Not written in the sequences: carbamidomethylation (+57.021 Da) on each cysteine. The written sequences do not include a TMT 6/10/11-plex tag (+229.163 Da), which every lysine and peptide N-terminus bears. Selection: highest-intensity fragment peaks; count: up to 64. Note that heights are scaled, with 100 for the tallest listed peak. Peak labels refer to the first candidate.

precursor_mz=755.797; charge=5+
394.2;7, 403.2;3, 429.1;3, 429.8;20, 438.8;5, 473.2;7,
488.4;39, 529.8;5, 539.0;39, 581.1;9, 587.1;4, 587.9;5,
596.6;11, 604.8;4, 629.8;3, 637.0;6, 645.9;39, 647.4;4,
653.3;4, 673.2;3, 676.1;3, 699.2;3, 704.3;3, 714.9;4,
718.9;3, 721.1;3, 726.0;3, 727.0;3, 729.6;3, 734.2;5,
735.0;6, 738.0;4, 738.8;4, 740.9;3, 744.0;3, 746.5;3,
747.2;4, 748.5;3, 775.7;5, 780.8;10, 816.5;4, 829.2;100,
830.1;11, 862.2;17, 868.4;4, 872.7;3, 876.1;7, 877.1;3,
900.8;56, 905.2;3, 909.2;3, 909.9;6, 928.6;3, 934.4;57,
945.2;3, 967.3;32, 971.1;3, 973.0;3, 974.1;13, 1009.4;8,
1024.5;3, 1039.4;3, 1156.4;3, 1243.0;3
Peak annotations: [(829.2, "y22^3"), (934.4, "y25^3"), (900.8, "y24^3"), (488.4, "b9^2"), (539.0, "b10^2"), (645.9, "b12^2"), (967.3, "y26^3"), (862.2, "y23^3"), (596.6, "b11^2"), (780.8, "y11^2"), (704.3, "b6")]
Shortlist:
#1 SGASTATAVTDVPSGNLAGAGEAGKLEEVMQELR - 90%
Modifications: only the fixed ones
Formula: C153[13C]8H270N42[15N]2O57S
Organism: Mus musculus
Residues whose order the peaks leave open: S1-A6, T7-A8, P13-A23, G24-R34

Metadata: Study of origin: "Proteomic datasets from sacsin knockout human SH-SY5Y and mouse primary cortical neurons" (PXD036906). Origin (species): Mus musculus. The study asks how loss of sacsin, the protein mutated in the inherited cerebellar ataxia ARSACS, causes cellular deficits. Sacsin knockout and wild type human SH-SY5Y cells and mouse primary cortical neurons were profiled by proteome, phosphoproteome, kinome and surfaceome analyses. The single run here is a TMT-multiplexed primary neuron proteome search result that combines both genotypes. The peptides come from proteins digested with trypsin. Fragmentation: CID. Fragment masses are of low resolution, good to about 0.5 m/z.